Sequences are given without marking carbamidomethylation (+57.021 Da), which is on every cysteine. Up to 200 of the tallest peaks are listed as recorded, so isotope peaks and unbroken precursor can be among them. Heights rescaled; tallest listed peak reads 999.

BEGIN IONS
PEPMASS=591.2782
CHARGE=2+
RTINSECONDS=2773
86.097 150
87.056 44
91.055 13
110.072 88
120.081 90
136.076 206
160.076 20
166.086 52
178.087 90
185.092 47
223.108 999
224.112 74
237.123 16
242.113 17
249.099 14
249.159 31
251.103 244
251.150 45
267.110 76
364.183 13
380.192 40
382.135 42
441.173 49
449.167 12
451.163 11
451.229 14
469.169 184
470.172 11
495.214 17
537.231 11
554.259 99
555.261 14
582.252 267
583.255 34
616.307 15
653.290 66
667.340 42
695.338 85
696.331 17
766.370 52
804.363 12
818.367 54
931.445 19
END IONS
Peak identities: 86.097 (imm(L/I)), 110.072 (imm(H)), 120.081 (imm(F)), 136.076 (imm(Y)), 166.086 (y_1), 223.108 (a_2), 224.112 (a_2 13C), 237.123 (y_2), 249.099 (EH-H2O internal), 251.103 (b_2), 251.150 (HI internal), 267.110 (EH internal), 364.183 (b_3), 380.192 (EHI internal), 382.135 (DEH internal), 451.229 (EHIA internal), 469.169 (SDEH internal), 470.172 (SDEH internal 13C), 616.307 (y_5), 818.367 (y_7), 931.445 (y_8)
Candidates: {"SYLSDEHIAF": "98%"}
PTMs: none
Monoisotopic mass: 1180.5401 Da
Error: +1.5 ppm
Explained intensity: 70%
Cleavages seen: 5 of 9
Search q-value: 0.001
From protein: GTP pyrophosphokinase (relA, O54408)
Cleavage: one end was not made by the enzyme

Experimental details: The peptides result from digestion with trypsin. The peptide ions were fragmented by HCD.